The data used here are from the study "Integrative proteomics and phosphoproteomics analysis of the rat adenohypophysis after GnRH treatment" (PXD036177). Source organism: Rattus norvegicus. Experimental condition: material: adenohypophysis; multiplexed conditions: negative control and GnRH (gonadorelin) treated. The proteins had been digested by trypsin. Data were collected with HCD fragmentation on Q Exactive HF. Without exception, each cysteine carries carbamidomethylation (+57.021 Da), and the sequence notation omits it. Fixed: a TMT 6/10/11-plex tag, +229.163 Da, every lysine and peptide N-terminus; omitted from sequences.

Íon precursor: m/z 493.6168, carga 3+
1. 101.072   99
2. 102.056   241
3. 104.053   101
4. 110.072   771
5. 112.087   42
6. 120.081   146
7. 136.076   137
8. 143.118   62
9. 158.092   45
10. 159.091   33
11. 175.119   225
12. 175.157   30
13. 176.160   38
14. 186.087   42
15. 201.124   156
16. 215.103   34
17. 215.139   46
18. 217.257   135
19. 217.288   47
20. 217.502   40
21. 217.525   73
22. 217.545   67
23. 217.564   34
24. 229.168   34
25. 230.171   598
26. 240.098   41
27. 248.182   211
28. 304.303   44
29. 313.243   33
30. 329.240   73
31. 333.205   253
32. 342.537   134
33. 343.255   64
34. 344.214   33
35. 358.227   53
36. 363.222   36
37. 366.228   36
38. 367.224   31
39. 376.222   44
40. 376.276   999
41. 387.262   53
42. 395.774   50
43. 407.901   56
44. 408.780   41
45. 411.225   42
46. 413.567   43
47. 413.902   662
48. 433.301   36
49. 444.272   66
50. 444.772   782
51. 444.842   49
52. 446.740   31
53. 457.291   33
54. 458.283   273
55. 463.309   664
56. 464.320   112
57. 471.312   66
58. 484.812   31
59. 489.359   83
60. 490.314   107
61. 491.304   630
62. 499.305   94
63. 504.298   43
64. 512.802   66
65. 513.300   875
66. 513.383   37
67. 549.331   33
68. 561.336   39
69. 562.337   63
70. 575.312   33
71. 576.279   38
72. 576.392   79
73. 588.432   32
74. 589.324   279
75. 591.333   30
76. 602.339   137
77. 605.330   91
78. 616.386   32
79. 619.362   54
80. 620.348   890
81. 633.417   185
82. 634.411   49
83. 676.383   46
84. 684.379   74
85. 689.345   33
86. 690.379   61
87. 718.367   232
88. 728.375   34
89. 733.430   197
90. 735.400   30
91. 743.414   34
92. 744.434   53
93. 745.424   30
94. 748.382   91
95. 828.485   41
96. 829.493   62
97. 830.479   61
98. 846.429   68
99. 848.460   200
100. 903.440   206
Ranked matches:
1. VEMEQGLSK (confident)
Formula: C58[13C]8H113N13[15N]2O20S; Calculated mass: 1477.8216 Da; Explained intensity: 30%; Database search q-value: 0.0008; Source protein: Hexokinase-2 (Hk2, P27881); Location: 493-501; Taxon: Rattus norvegicus; Measured neutral mass: 1477.829 Da; Residues the ladder does not order: none
Annotated peaks: 101.072 Imm-Q, 102.056 Imm-E, 104.053 Imm-M, 230.171 cleaved tag, 329.240 b1, 376.276 y1, 458.283 b2, 463.309 y2, 561.336 a3, 576.392 y3, 589.324 b3, 616.386 y4-NH3, 633.417 y4, 718.367 b4, 846.429 b5, 903.440 b6